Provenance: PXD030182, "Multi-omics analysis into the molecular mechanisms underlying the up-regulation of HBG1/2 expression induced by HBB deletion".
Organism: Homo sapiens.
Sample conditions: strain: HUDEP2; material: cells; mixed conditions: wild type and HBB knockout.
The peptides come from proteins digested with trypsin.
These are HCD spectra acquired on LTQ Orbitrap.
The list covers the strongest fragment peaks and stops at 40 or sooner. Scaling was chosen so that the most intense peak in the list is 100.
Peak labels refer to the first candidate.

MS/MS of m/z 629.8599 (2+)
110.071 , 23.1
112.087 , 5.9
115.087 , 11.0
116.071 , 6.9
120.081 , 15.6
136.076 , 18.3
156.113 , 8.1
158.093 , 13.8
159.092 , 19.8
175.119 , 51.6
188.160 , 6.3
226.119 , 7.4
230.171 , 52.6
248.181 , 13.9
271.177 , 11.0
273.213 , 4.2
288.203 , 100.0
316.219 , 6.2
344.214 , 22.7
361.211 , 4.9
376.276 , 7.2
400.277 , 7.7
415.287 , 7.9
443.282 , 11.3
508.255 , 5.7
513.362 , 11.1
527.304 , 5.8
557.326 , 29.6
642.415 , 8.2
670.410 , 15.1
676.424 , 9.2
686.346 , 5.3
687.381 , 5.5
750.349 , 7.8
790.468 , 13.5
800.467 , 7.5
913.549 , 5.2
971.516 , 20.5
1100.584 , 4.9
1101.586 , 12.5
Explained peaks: 175.119 y1; 288.203 y2; 344.214 b1; 443.282 b2; 557.326 b3; 670.410 b4; 971.516 b6; 158.093 y1-NH3; 271.177 y2-NH3; 316.219 a1; 415.287 a2; 642.415 a4; 112.087 Imm-R-NH3; 159.092 Imm-W; 230.171 cleaved tag
Candidate: (+229.16)-NVNLWDLR
Confidence: high
Mods: a TMT 6/10/11-plex tag on the N-terminus
Calculated mass: 1257.7033 Da
Intensity explained: 62%
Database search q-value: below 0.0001
Protein: F-box/WD repeat-containing protein 9 (FBXW9, Q5XUX1)
Protein's organism: Homo sapiens
Measured neutral mass: 1257.705 Da